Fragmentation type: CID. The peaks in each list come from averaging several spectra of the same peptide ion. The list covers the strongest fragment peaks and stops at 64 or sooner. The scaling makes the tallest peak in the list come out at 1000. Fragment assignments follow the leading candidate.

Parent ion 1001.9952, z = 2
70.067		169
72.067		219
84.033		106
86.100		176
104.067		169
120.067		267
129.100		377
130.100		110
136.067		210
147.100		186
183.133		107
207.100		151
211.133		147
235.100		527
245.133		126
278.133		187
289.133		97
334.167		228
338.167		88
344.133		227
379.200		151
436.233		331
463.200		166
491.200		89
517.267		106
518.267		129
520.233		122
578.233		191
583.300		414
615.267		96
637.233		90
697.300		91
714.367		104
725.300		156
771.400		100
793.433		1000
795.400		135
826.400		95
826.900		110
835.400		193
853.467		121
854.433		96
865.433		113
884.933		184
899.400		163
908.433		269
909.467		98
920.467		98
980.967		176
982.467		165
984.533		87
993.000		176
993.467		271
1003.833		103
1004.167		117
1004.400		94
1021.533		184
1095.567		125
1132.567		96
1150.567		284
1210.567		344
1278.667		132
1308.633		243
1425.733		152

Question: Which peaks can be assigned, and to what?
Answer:
| m/z | ion |
|---|---|
| 70.067 | imm(P) |
| 129.100 | y1-H2O |
| 235.100 | b2 |
| 334.167 | b3 |
| 379.200 | y3 |
| 436.233 | y4 |
| 463.200 | b4 |
| 520.233 | int. EDFK |
| 578.233 | b5 |
| 583.300 | y5 |
| 725.300 | b6 |
| 793.433 | y7 |
| 826.400 | y14-H2O++ |
| 826.900 | y14-NH3++ |
| 835.400 | y14++ |
| 854.433 | b15-H2O++ |
| 884.933 | y15++ |
| 908.433 | y8 |
| 920.467 | y16++ |
| 982.467 | b8 |
| 993.000 | precursor-H2O++ |
| 993.467 | precursor-NH3++ |
| 1021.533 | y9 |
| 1095.567 | b9 |
| 1132.567 | y10-H2O |
| 1150.567 | y10 |
| 1210.567 | b10 |
| 1278.667 | y11 |
| 1425.733 | y12 |

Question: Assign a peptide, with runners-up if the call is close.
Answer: YAVEDFKEIDPIFGTMK (confidence 99%)

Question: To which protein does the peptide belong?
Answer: Amino acid transporter heavy chain SLC3A1 (Slc3a1, Q64319), residues 172 to 188.

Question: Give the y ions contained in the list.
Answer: y3, y4, y5, y7, y8, y9, y10, y11, y12, y14, y15 and y16.

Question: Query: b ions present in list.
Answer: b2, b3, b4, b5, b6, b8, b9 and b10.

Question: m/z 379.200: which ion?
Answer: The m/z 379.200 peak is y3, meaning the last 3 residues (TMK), charge 1+.